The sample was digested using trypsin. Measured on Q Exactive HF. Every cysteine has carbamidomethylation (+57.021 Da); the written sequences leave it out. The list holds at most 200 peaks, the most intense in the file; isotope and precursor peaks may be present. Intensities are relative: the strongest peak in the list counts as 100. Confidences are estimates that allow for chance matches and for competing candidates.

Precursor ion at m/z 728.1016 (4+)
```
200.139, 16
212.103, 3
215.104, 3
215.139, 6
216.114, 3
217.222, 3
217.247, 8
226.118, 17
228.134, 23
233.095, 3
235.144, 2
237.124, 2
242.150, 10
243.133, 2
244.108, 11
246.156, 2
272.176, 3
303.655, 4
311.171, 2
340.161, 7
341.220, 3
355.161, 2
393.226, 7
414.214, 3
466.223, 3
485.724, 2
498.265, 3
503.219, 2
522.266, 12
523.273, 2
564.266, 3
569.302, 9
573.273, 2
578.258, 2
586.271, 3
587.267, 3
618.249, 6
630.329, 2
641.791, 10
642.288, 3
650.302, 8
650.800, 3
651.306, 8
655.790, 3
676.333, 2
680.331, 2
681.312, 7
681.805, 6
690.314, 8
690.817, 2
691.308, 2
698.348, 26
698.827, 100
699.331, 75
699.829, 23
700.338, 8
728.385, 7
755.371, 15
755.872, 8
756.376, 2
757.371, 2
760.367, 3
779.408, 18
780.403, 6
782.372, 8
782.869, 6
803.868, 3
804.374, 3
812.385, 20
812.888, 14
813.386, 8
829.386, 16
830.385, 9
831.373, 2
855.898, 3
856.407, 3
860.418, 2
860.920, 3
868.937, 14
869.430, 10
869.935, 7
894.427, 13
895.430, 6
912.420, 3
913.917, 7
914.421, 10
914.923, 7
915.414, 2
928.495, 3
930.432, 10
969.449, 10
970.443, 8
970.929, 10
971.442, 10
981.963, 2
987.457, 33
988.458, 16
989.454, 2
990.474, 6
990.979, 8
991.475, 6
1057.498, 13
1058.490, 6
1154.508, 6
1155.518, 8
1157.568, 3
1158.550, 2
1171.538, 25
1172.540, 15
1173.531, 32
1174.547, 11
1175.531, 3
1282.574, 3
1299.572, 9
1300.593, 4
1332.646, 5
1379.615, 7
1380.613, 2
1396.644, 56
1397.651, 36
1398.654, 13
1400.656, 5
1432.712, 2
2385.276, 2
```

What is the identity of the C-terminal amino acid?
Arginine, symbol R.

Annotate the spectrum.
698.827 y11++, 699.331 y11++ iso1, 1396.644 y11, 1397.651 y11 iso1, 987.457 b11, 1173.531 b12, 698.348 b8, 1171.538 y9, 228.134 internal LN, 699.829 y11++ iso2, 812.385 y13++, 779.408 y6, 226.118 internal PQ, 829.386 b9, 988.458 b11 iso1, 200.139 internal LN-CO, 1172.540 y9 iso1, 755.371 y12++, 868.937 y14++, 812.888 y13++ iso1, 1398.654 y11 iso2, 1057.498 y8, 894.427 y7, 522.266 y4, 244.108 internal GW, 969.449 b11-H2O, 641.791 y10-NH3++, 930.432 b10, 830.385 b9 iso1, 1299.572 y10, 569.302 b7, 651.306 y5, 813.386 y13++ iso2, 1155.518 b12-H2O, 690.314 y11-NH3++, 650.302 y10++, 990.979 y16++ iso1, 755.872 y12++ iso1, 340.161 internal PQN, 681.312 b8-NH3, 1379.615 y11-NH3, 393.226 y3, 991.475 y16++ iso2, 990.474 y16++, 618.249 internal PQNYD, 1154.508 y9-NH3, 895.430 y7 iso1, 1400.656 b14, 414.214 internal WLN, 860.920 b17-H2O++, 498.265 b6, 212.103 internal GPG, 650.800 y10++ iso1, 586.271 y9++, 642.288 y10-NH3++ iso1, 466.223 y11+++, 216.114 internal GW-CO, 803.868 y13-NH3++, 912.420 b25+++, 1282.574 y10-NH3, 341.220 internal LNL, 804.374 y13-NH3++ iso1, 233.095 internal MT, 690.817 y11-NH3++ iso1, 246.156 y2, 355.161 internal PGAE, 989.454 b11 iso2, 756.376 y12++ iso2, 1380.613 y11-NH3 iso1, 981.963 y16-NH3++, 860.418 y14-NH3++, 485.724 b11-NH3++, 680.331 b8-H2O, 578.258 b12-H2O++, 523.273 y4 iso1

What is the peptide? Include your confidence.
  KGTGPGAEMTGWLNLPQNYDKEEFAR, 99%

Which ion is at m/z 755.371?
m/z 755.371 corresponds to y12++, i.e. the last 12 residues (LPQNYDKEEFAR), charge 2+.

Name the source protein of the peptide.
Glucose-6-phosphate isomerase (pgi, Q9X670), residues 37 to 62.

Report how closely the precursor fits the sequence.
A theoretical m/z of 728.1026 puts the error at -1.4 ppm.